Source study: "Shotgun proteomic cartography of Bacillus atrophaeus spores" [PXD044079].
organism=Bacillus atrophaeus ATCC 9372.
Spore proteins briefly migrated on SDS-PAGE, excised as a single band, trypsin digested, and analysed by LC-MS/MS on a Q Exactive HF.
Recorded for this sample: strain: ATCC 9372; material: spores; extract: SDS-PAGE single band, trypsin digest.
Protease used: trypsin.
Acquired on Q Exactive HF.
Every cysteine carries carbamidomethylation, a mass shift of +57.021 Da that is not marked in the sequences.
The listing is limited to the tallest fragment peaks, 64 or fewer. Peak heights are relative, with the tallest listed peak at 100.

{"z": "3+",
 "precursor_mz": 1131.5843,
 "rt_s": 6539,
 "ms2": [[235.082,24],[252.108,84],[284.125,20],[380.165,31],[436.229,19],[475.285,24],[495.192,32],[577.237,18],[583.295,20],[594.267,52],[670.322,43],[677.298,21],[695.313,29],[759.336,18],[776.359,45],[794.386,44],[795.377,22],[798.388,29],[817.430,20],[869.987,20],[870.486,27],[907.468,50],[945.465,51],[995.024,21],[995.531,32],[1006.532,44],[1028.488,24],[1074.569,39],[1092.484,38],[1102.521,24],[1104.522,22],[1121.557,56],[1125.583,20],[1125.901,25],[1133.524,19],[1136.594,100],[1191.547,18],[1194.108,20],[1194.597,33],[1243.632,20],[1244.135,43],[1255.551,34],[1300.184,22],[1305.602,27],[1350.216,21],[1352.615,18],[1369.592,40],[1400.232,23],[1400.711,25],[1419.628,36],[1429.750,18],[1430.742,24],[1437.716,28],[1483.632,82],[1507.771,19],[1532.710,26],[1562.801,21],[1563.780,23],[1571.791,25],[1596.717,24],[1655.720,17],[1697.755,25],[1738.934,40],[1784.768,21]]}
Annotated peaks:
m/z 475.29: y4
m/z 817.43: y8
m/z 1074.57: y10 +KE
m/z 1429.75: y13 +NQI
m/z 869.99: y16^2+ +PVL
m/z 995.02: y18^2+ +YS
m/z 1136.59: y21^2+ +PAD
m/z 1194.11: y22^2+ +D
m/z 1243.63: y23^2+ +V
m/z 1300.18: y24^2+ +I
m/z 1400.23: y26^2+ +TV
m/z 252.11: b2 +NH
m/z 380.17: b3 +Q
m/z 495.19: b4 +D
m/z 594.27: b5 +V
m/z 695.31: b6 +T
m/z 794.39: b7 +V
m/z 907.47: b8 +I
m/z 1006.53: b9 +V
m/z 1121.56: b10 +D
m/z 1562.80: y29-NH3^2+
m/z 235.08: b2-NH3
m/z 577.24: b5-NH3
m/z 677.30: b6-H2O
m/z 776.36: b7-H2O
m/z 1104.52: b10-NH3
m/z 1125.58: p-H2O^3+
m/z 1125.90: p-NH3^3+
m/z 284.13: internal DPA
m/z 870.49: y16^2+ M+1
m/z 995.53: y18^2+ M+1
m/z 1244.14: y23^2+ M+1
m/z 1430.74: y13 M+1
Best match: NHQDVTVIVDPADYSPVLNQIKEEGGVSLQK
Certainty: firm, 99%
Modifications: none | Calculated monoisotopic mass: 3391.7260 Da | Bond coverage: 15 of 30 | Organism: Bacillus atrophaeus